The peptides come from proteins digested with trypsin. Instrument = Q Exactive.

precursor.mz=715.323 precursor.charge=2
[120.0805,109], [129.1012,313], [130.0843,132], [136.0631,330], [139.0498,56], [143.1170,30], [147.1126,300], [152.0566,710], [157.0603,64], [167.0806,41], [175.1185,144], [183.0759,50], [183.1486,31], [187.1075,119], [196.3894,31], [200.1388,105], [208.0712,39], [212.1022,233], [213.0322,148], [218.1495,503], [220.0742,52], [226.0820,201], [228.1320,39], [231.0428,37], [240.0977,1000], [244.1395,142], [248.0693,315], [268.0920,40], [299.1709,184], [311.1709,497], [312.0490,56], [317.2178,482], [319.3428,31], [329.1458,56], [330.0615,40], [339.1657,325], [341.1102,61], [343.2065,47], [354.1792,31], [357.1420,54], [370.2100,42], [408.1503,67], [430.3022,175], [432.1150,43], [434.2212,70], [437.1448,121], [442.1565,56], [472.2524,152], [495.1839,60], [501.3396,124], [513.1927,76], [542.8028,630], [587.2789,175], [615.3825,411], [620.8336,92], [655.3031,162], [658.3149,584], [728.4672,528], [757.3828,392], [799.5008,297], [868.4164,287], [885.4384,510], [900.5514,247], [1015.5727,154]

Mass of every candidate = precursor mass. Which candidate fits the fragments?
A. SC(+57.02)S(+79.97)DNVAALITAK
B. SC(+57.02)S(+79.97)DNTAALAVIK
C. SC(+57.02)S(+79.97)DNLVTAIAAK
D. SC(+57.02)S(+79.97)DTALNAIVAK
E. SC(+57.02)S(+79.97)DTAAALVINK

Result: D, SC(+57.02)S(+79.97)DTALNAIVAK.

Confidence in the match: 99%
Marked peaks: 147.1126 = y1 +K; 218.1495 = y2 +A; 317.2178 = y3 +V; 430.3022 = y4 +I; 501.3396 = y5 +A; 615.3825 = y6 +N; 728.4672 = y7 +L; 799.5008 = y8 +A; 900.5514 = y9 +T; 1015.5727 = y10 +D; 248.0693 = b2 +SC(+57.02); 129.1012 = y1-H2O; 130.0843 = y1-NH3; 200.1388 = y2-H2O; 542.8028 = y11-H3PO4^2; 432.1150 = b4-H3PO4; 220.0742 = a2; 299.1709 = int(ALN); 370.2100 = int(ALNA)